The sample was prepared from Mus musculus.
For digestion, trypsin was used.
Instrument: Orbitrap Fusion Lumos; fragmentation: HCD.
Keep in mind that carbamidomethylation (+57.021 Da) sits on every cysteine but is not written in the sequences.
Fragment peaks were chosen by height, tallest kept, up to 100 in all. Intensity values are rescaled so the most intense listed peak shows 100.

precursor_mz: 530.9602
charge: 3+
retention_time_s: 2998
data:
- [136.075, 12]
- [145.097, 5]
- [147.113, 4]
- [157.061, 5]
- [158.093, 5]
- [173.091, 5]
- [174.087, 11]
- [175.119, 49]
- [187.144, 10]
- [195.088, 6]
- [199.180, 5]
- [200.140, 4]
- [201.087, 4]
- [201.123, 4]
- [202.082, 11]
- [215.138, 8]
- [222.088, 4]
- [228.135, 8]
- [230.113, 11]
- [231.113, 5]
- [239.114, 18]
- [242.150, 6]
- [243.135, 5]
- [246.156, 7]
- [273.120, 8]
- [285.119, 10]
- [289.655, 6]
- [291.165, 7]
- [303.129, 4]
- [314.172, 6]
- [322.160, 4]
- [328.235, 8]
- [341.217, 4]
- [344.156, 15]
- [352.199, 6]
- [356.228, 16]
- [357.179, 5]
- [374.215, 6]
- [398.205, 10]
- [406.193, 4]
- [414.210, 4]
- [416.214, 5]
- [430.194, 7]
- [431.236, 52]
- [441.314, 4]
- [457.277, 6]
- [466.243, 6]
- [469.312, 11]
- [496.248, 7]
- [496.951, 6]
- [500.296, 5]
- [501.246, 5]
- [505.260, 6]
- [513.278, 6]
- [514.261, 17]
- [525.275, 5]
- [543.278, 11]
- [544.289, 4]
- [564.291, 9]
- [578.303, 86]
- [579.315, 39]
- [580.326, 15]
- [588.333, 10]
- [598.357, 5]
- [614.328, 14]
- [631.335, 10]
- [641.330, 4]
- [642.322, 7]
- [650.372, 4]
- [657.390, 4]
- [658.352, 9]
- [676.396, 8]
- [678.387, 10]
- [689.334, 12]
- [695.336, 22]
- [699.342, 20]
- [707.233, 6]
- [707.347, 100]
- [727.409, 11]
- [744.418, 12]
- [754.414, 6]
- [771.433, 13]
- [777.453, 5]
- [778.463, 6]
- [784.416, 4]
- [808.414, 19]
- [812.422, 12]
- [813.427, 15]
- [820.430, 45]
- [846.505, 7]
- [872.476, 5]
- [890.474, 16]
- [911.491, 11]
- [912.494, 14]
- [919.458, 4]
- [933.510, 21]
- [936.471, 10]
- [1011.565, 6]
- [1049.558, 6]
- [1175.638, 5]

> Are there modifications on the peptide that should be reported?
Yes, it bears a diglycine remnant of ubiquitin on K5.

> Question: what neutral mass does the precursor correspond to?
1589.859 Da; that is (m/z − 1.00728) times 3.

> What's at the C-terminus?
Residue: arginine (R).

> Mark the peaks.
y6 707.35
y5 578.30
y4 431.24
y1 175.12
y7 820.43
y8 933.51
int IK[GG] 356.23
b6 771.43
y6-18 689.33
b2 202.08
a2 174.09
int IK[GG]I 469.31
y9(2+) 588.33
b3-18 285.12
b4-18 398.21
int TI-28 187.14
b5 658.35
int IK[GG]-28 328.24
int TI 215.14
y2 246.16
int TIK[GG] 457.28
y3 374.22
y5(2+) 289.66
b6-17 754.41
int IE 243.14
int K[GG]IIE 598.36
y1-17 158.09
b4 416.21
b5-17 641.33
y4-17 414.21
b3 303.13

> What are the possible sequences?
{"NSTIK[GG]IIEFGQAR": 0.99}

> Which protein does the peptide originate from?
Titin (Ttn, A2ASS6), residues 33173 to 33185.